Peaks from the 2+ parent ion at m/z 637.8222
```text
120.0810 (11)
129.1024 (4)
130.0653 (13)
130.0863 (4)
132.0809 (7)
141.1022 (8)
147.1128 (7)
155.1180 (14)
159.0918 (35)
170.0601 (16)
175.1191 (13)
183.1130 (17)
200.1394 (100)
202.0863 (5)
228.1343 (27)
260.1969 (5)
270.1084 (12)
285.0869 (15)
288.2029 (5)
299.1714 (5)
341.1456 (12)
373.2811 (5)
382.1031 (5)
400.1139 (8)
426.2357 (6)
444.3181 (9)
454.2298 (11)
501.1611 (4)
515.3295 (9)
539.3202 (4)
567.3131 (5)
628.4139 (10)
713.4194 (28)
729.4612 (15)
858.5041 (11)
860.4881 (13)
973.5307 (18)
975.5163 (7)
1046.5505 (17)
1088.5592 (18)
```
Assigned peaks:
- 175.1191: y1 +R
- 288.2029: y2 +L
- 515.3295: y4 +NL
- 628.4139: y5 +L
- 729.4612: y6 +T
- 858.5041: y7 +E
- 973.5307: y8 +D
- 1088.5592: y9 +D
- 159.0918: imm(W)
Call: WDDETLNLLR
Estimated confidence: very high, 99%
Monoisotopic mass: 1273.6303 Da
Error: -0.3 ppm
Backbone bonds with an ion: 8 of 9
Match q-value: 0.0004
Neutral mass: 1273.630 Da
Order not fixed by the main ion series: N7-L8

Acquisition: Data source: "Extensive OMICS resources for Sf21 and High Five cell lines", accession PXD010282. Species listed for the study: Spodoptera frugiperda and Trichoplusia ni. Recorded for this sample: strain: Sf21; material: cells; extract: tryptic peptides, high pH reversed-phase prefractionated; method: MaxQuant Andromeda peak list, HCD FTMS. The peptides result from digestion with trypsin. Peaks come from MaxQuant's processed lists, in which most multiply charged fragments are given as 1+.